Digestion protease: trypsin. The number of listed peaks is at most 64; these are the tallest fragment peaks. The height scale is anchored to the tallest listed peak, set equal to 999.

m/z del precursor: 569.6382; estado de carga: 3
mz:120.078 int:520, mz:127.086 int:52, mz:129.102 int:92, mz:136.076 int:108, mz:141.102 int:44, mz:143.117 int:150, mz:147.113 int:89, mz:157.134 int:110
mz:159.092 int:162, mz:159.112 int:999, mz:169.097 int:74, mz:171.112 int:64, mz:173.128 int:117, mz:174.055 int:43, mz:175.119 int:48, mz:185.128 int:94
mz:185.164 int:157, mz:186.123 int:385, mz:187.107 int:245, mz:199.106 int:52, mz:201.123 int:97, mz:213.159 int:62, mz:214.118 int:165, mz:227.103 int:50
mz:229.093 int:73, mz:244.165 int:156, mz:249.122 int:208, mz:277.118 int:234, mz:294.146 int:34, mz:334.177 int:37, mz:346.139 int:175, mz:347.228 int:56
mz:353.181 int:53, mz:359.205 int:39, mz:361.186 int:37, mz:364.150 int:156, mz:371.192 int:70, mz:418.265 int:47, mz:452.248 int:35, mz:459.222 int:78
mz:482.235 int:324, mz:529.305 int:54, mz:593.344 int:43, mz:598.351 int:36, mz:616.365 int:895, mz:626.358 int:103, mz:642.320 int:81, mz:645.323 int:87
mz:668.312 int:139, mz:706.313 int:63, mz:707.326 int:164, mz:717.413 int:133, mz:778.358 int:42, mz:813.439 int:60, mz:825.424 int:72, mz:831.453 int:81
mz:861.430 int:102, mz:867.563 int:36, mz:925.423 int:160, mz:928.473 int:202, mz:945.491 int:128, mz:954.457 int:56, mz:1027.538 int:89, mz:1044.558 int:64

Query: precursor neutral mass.
It comes to 1705.893 Da, via (m/z − 1.00728) × 3.

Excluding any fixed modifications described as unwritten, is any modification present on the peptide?
No, none to report.

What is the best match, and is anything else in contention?
SVFESIVNNTPTATVK - almost certain, 99%

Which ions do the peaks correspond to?
y1 (147.113), y3 (347.228), y4 (418.265), y6 (616.365), y7 (717.413), y7^2 (359.205), y8 (831.453), y9 (945.491), y10 (1044.558), b2 (187.107), b3 (334.177), y1-H2O (129.102), y4-NH3^2 (201.123), y6-H2O (598.351), y8-H2O (813.439), y9-NH3 (928.473), y10-NH3 (1027.538), b2-H2O (169.097), b6-H2O (645.323), a2 (159.112), internal-TP-CO (171.112), internal-IV-CO (185.164), internal-VN-CO (186.123), internal-TP (199.106), internal-IV (213.159), internal-VN (214.118), internal-NN (229.093), internal-FE-CO (249.122), internal-FE (277.118), internal-FES-H2O (346.139), internal-FES (364.150), internal-TPTA (371.192), immonium F (120.078)

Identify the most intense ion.
The peak at m/z 159.112 is the ion a2, which here means the first 2 residues (SV), charge 1+, minus CO.